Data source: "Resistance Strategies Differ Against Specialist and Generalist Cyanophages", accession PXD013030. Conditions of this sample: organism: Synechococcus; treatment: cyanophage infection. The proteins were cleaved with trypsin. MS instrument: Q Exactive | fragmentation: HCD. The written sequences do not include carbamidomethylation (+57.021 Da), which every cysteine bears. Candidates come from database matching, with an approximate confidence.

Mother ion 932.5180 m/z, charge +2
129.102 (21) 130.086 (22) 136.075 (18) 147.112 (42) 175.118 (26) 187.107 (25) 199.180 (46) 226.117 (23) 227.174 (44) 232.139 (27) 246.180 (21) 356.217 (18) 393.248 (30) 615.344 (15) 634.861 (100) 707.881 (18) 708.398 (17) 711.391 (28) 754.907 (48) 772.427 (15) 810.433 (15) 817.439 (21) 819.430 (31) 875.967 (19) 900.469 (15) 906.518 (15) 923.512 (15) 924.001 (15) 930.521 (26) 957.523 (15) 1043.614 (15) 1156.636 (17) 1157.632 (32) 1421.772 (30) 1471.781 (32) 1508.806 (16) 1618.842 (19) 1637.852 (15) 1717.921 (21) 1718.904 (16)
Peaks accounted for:
y13(2+) 754.907
a2 199.180
b2 227.174
y1 147.112
b13 1471.781
y14(2+) 819.430
y12 1421.772
y3 393.248
y12(2+) 711.391
internal SV 187.107
y1-NH3 130.086
b15 1717.921
y1-H2O 129.102
y2 246.180
b14 1618.842
y15(2+) 875.967
immonium Y 136.075
b3 356.217
y13 1508.806
y14 1637.852
precursor-H2O(2+) 923.512
precursor-NH3(2+) 924.001
Peptide: ILESPSVLRPTYDFVK
Conf.: 0.90
Modified residues: none
Error: +3.9 ppm
Share of listed intensity explained: 57%
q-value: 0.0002
Order taken from the database: P5-D13